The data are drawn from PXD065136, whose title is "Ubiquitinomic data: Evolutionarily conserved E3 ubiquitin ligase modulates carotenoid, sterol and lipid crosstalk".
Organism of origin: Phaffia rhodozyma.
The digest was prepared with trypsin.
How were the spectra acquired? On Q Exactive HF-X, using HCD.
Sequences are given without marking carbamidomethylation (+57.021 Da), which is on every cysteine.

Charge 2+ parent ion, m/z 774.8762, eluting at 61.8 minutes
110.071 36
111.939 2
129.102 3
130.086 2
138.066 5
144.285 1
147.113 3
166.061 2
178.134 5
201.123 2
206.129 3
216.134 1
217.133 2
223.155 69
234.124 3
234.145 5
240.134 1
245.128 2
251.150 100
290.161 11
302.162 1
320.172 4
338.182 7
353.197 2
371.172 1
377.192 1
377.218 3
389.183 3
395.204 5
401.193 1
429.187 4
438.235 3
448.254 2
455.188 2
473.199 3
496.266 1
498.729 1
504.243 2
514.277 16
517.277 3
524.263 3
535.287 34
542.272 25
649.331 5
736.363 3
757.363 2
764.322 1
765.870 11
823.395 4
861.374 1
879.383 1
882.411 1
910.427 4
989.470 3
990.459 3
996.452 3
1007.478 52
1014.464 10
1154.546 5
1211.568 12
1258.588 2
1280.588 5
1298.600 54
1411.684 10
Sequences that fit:
  HLSGFPSSSNPFGSK [0.99]
Modifications: none | Precursor error: +0.6 ppm | Share of listed intensity explained: 90% | Bonds covered: 14 of 14 | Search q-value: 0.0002
Annotation: y1 = 147.11; y2 = 234.15; y4 = 438.24; y5 = 535.29; y6 = 649.33; y7 = 736.36; y8 = 823.40; y9 = 910.43; y10 = 1007.48; y10++ = 504.24; y11 = 1154.55; y12 = 1211.57; y13 = 1298.60; y14 = 1411.68; b2 = 251.15; b3 = 338.18; b4 = 395.20; b5 = 542.27; b10 = 1014.46; b12 = 1258.59; y1-H2O = 129.10; y1-NH3 = 130.09; y2-H2O = 216.13; y5-H2O = 517.28; y10-H2O = 989.47; y10-NH3 = 990.46; y13-H2O = 1280.59; b3-H2O = 320.17; b4-H2O = 377.19; b5-H2O = 524.26; b9-H2O = 882.41; b10-H2O = 996.45; b10-H2O++ = 498.73; a2 = 223.16; a5 = 514.28; p-H2O++ = 765.87; LS internal = 201.12; FP-CO internal = 217.13; FP internal = 245.13; SGFP internal = 389.18; PSSSN internal = 473.20; imm(H) = 110.07